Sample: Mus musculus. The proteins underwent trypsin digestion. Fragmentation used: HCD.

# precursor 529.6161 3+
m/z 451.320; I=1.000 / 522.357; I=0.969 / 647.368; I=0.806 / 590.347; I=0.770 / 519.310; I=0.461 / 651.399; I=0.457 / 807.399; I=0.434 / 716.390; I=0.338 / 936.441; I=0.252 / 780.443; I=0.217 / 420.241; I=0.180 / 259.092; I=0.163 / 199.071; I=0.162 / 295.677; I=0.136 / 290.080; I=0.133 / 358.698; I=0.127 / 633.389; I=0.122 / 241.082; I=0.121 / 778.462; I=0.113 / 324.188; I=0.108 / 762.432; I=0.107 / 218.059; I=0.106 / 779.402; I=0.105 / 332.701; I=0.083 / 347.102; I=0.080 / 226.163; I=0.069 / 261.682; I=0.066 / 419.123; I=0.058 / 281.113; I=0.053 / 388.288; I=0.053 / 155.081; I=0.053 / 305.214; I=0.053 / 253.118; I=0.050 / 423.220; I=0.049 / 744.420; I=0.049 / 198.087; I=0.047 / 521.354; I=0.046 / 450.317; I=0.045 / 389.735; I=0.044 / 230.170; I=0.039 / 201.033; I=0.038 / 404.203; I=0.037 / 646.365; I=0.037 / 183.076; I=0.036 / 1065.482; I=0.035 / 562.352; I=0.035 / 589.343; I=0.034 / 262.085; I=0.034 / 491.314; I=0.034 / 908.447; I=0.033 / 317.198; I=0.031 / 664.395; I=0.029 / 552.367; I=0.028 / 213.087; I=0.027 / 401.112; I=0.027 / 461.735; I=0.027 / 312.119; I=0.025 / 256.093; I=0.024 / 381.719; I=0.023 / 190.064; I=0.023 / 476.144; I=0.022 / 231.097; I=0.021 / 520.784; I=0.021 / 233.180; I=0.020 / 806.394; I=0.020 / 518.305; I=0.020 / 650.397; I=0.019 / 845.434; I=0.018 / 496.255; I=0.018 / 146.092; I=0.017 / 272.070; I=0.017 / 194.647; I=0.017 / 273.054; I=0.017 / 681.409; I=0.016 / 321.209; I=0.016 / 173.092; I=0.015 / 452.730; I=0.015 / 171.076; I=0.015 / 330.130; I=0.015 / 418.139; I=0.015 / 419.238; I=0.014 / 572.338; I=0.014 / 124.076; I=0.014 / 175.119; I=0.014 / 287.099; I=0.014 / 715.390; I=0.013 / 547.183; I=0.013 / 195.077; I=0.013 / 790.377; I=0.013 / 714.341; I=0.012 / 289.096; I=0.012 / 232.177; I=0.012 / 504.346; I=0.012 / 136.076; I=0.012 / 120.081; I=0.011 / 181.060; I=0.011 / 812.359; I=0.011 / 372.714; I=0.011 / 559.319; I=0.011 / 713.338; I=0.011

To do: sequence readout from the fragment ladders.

The precursor is at m/z 529.6161, its charge is 3+, and its neutral mass is 1585.826 Da.

y ladder, starting at 19.018 for water plus a proton, read from the C-terminus:
y1 451.320: +432.302 = K(+304.21)
y2 522.357: +71.037 = A
y3 651.399: +129.042 = E
y4 780.443: +129.044 = E
The whole peptide (MH+) lies 806.39 above the last y ion, matching a gap of unknown composition

b ladder, read from the N-terminal end, beginning with a proton (1.007):
b1 420.241: +419.234 = D with the terminal +304.21
b2 519.310: +99.069 = V
b3 590.347: +71.037 = A
b4 647.368: +57.021 = G
b5 807.399: +160.031 = C(+57.02)
b6 936.441: +129.042 = E
b7 1065.482: +129.041 = E
Between the last b ion and the whole peptide (MH+ - H2O): 503.34 = a gap that may be A + K(+304.21) (this step gives no order)

The spectrum is assigned to [TMTpro]-DVAGC[Carbamidomethyl]EEAK[TMTpro], calculated mass 1585.827 Da.

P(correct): 99%
Peak identities: y1 (451.320), y2 (522.357), b4 (647.368), b3 (590.347), b2 (519.310), y3 (651.399), b5 (807.399), b6 (936.441), y4 (780.443), b1 (420.241), int. EE (259.092), int. C[Carbamidomethyl]E (290.080), y3-H2O (633.389), int. EE-H2O (241.082), y4-H2O (762.432), int. GC[Carbamidomethyl] (218.059), a5 (779.402), int. GC[Carbamidomethyl]E (347.102), y1^2 (226.163), y2^2 (261.682), int. C[Carbamidomethyl]EE (419.123), tag ion (305.214), b7 (1065.482), a3 (562.352), int. C[Carbamidomethyl]E-CO (262.085), a2 (491.314), a6 (908.447), y3-H2O^2 (317.198), int. C[Carbamidomethyl]EE-H2O (401.112), y5-H2O^2 (461.735), int. EEA-H2O (312.119), y4-H2O^2 (381.719), int. GC[Carbamidomethyl]-CO (190.064), int. GC[Carbamidomethyl]EE (476.144), int. EE-CO (231.097), int. C[Carbamidomethyl]E-H2O (272.070), int. EEA (330.130), int. AGC[Carbamidomethyl]E (418.139), b3-H2O (572.338), int. AGC[Carbamidomethyl] (289.096), y2-H2O (504.346)